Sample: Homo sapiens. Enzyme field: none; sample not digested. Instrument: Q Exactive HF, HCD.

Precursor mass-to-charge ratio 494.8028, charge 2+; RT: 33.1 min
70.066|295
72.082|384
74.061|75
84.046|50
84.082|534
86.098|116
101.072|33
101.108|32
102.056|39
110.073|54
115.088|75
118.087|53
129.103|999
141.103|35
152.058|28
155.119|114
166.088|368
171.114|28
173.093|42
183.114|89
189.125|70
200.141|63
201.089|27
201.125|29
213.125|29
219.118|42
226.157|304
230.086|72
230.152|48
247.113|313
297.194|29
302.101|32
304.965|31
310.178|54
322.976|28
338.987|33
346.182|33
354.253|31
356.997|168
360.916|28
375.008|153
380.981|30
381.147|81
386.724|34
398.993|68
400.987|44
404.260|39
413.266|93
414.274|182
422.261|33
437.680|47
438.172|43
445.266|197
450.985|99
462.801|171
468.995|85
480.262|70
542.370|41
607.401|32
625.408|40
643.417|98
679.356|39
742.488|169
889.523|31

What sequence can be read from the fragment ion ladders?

At charge 2+, a precursor m/z of 494.8028 gives a neutral mass of 987.591 Da.

For the y series, read from the C-terminus and start from water plus a proton (19.018):
y1 118.087: +99.069 = V
y2 189.125: +71.038 = A
y4 414.274: +225.149 = perhaps K + P (order unknown)
y5 542.370: +128.096 = K
y6 643.417: +101.047 = T
y7 742.488: +99.071 = V
y8 889.523: +147.035 = M(+15.99)
Step from the last y ion to MH+: 99.08 = V

b ladder, read from the N-terminal end, beginning with a proton (1.007):
b2 247.113: +246.106 = perhaps M(+15.99) + V (order unknown)
b3 346.182: +99.069 = V

Partial sequence: VM[Oxidation]VTK{225.149}AV.

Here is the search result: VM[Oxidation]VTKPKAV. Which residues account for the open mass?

PK accounts for the 225.149 gap (calc. 225.148).
Whole peptide: calculated 987.579 Da, measured 987.591.

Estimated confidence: near certain, 99%
Identified fragments: immonium P at 70.066 | immonium V at 72.082 | immonium T at 74.061 | immonium K-NH3 at 84.082 | immonium K at 101.108 | y1 at 118.087 | y2-H2O at 171.114 | b2-CH4SO at 183.114 | y2 at 189.125 | a2 at 219.118 | b2 at 247.113 | internal-PKA at 297.194 | b3 at 346.182 | internal-KPK at 354.253 | y8-CH4SO^2 at 413.266 | y4 at 414.274 | y8^2 at 445.266 | prec-CH4SO^2 at 462.801 | y5 at 542.370 | y6-H2O at 625.408 | y6 at 643.417 | y7 at 742.488 | y8 at 889.523